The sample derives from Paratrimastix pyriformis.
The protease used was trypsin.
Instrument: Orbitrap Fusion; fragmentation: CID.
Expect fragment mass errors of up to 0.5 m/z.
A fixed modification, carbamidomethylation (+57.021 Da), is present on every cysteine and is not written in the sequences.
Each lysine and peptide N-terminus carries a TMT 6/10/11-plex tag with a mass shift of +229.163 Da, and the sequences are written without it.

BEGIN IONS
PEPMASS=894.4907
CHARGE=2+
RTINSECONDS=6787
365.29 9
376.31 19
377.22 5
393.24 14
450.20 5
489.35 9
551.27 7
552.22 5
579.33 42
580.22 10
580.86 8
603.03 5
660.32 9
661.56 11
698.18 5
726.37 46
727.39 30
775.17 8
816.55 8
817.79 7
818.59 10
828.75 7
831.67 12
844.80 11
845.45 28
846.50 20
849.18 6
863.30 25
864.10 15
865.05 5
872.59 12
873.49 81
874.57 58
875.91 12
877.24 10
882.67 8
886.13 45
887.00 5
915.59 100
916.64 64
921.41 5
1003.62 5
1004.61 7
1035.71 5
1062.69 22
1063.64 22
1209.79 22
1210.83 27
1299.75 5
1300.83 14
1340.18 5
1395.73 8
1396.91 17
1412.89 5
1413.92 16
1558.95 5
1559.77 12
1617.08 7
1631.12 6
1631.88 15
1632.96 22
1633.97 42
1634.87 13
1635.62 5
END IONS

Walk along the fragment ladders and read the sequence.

The precursor appears at m/z 894.4907 with charge 2+; its neutral mass is 1786.967 Da.

y series | from C-terminus | start H2O + H+ (19.018):
y1 376.31: +357.29 = K(+229.16)
y2 489.35: +113.04 = L/I
y4 660.32: +170.97 = a gap, perhaps G + N
y6 818.59: +158.27 = a gap, perhaps A + S, or G + T
y7 915.59: +97.00 = P
y8 1062.69: +147.10 = F
y9 1209.79: +147.10 = F
y(n) 1395.73: +185.94 = a gap, perhaps W, or A + D, or E + G, or S + V
MH+ - last y ion: 392.24 = Y with the terminal +229.16

b series from the N-terminal end, starting value H+ (1.007):
b1 393.24: +392.23 = Y with the terminal +229.16
b2 450.20: +56.96 = G
b3 579.33: +129.13 = E
b4 726.37: +147.04 = F
b5 873.49: +147.12 = F
b(n) 1299.75: +426.26 = a gap (residues unknown)
b(n) 1412.89: +113.14 = L/I
Interval from the last b ion to the full peptide (MH+ less H2O): 357.07 = K(+229.16)

Result: YGEFFP<158.27><170.97>LK, incomplete where a mass is shown. Read L as L or I.

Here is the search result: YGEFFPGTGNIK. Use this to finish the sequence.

GT accounts for the 158.27 gap (calc. 158.069).
GN accounts for the 170.97 gap (calc. 171.064).
Whole peptide: calculated 1786.966 Da, measured 1786.967.

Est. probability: 0.99
Peak annotations: 376.31: y1; 489.35: y2; 660.32: y4; 818.59: y6; 915.59: y7; 1062.69: y8; 1209.79: y9; 1395.73: y11; 393.24: b1; 450.20: b2; 579.33: b3; 726.37: b4; 873.49: b5; 1299.75: b10; 1412.89: b11; 365.29: a1; 551.27: a3; 845.45: a5; 377.22: y1 M+1; 580.22: b3 M+1; 874.57: b5 M+1; 916.64: y7 M+1